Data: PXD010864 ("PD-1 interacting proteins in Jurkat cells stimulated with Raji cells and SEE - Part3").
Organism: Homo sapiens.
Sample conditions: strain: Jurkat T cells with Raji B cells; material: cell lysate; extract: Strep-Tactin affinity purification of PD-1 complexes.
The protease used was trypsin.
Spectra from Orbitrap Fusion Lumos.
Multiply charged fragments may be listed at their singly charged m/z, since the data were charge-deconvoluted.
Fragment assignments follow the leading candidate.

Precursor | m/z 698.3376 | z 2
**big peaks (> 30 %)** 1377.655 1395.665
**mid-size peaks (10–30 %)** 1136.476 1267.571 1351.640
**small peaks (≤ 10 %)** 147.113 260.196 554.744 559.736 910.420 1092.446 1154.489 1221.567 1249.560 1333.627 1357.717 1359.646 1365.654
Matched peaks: 147.113: y1 +K | 260.196: y2 +I | 910.420: y8 | 1136.476: b11 | 1249.560: b12 +I | 1221.567: a12 | 1395.665: prec
Ranked matches:
1) GSVLEPEGTVEIK plus a calcium ion in place of two protons (+37.947 Da), site not determined - 0.20
2) APENC(+57.02)HLANEIK - 0.15
Neutral mass: 1394.661 Da